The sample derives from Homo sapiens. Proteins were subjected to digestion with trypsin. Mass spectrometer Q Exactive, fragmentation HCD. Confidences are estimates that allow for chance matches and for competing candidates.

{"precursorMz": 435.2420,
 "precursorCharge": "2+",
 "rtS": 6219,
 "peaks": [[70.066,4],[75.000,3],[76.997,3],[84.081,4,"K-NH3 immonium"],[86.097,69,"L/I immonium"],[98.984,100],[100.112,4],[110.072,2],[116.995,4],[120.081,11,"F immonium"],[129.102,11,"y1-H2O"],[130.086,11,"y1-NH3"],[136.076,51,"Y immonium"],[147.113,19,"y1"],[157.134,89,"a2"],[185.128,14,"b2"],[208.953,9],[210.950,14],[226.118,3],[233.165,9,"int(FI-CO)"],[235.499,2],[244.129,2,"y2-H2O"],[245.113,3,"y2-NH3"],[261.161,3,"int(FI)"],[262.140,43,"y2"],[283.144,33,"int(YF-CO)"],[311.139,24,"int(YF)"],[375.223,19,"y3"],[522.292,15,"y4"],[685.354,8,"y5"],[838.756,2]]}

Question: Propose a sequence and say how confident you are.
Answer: ALYFIDK [99%]